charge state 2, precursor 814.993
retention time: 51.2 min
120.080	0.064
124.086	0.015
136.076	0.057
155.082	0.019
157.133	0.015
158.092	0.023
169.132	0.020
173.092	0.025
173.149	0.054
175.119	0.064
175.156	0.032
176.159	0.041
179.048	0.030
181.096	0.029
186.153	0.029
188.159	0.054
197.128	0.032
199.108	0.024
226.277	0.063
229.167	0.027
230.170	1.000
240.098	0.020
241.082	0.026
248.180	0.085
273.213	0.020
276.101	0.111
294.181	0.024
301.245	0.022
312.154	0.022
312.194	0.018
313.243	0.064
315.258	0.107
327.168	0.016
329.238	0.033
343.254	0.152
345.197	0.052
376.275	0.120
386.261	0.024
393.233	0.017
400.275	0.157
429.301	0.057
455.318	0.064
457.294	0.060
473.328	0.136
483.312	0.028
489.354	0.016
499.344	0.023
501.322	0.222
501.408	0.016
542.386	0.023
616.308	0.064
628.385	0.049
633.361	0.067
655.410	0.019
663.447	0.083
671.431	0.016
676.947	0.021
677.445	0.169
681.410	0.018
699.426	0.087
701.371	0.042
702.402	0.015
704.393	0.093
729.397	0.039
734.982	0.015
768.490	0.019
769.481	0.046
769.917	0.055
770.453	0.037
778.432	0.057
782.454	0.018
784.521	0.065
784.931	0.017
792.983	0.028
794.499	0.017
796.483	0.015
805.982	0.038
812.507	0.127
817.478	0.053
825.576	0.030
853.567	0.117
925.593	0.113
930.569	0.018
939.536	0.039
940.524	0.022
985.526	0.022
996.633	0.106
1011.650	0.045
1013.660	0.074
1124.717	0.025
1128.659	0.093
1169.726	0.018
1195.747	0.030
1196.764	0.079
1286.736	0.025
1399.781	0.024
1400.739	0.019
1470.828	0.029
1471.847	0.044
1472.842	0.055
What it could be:
1. (+229.16)-LGTPTLLAK(+229.16)PC(+57.02) | almost certain
Elemental formula: C68[13C]8H131N15[15N]2O19S; Matched intensity: 54%; Backbone bonds with an ion: 9 of 10; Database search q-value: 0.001; Protein match: CUB domain-containing protein 1 (CDCP1, Q9H5V8); Organism: Homo sapiens; Measured neutral mass: 1627.971 Da
Ion assignments:
179.048: y1
276.101: y2
633.361: y3
704.393: y4
817.478: y5
930.569: y6
1128.659: y8
1286.736: y10
343.254: b1
400.275: b2
501.322: b3
699.426: b5
812.507: b6
925.593: b7
996.633: b8
677.445: b9^2
483.312: b3-H2O
681.410: b5-H2O
794.499: b6-H2O
315.258: a1
473.328: a3
671.431: a5
805.982: prec-H2O^2
294.181: internal-PTL-H2O
312.194: internal-PTL
542.386: internal-LAK(+229.16)
853.567: internal-PTLLAK(+229.16)
230.170: cleaved tag

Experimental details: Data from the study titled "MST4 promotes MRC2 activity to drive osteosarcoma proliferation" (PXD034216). Organism(s): Homo sapiens. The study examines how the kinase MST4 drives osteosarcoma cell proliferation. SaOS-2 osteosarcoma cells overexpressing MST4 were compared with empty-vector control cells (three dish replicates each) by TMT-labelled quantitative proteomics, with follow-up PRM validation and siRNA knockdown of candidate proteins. Sample details: strain: SaOS-2; material: osteosarcoma cells; tmt mix: MST4 overexpression and empty vector control, three replicates each. The peptides result from digestion with trypsin. The measurements used Orbitrap Fusion as the mass spectrometer and HCD for fragmentation.